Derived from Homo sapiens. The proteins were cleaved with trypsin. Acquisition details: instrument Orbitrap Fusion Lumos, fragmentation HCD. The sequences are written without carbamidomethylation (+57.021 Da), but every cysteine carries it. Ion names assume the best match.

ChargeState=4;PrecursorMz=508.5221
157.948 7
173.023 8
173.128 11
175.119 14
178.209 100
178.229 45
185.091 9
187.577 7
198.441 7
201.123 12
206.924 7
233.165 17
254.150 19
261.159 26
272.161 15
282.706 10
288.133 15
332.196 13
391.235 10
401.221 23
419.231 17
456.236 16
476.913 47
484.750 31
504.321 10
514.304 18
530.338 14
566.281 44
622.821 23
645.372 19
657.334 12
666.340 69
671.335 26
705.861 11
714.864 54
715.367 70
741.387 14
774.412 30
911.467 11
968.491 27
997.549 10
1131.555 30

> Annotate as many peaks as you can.
715.367 -> y11++ 13C, 666.340 -> y10++, 714.864 -> y11++, 476.913 -> y11+++, 566.281 -> y8++, 484.750 -> y7++, 774.412 -> y5, 1131.555 -> y8, 968.491 -> y7, 261.159 -> b2, 622.821 -> y9++, 401.221 -> b4-H2O, 254.150 -> int(ASI-H2O), 645.372 -> y4, 514.304 -> b5-H2O, 233.165 -> a2, 419.231 -> b4, 456.236 -> y6++, 272.161 -> int(ASI), 741.387 -> y12-H2O++, 530.338 -> y3, 175.119 -> y1, 332.196 -> b3, 201.123 -> int(SI), 657.334 -> y10-H2O++, 911.467 -> y6, 173.128 -> int(SI-CO), 705.861 -> y11-H2O++, 391.235 -> a4, 185.091 -> int(PS)

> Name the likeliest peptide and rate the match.
IFASIAPSIYGHEDIK[+114.0429]R
Match confidence: confident, 99%
Next best: none close

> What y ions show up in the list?
y1, y3, y4, y5, y6, y7, y8, y9, y10 and y11.

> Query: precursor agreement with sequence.
The error is +0.4 ppm relative to the theoretical m/z of 508.5219.

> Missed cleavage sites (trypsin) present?
Zero missed sites.

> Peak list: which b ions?
b2, b3 and b4.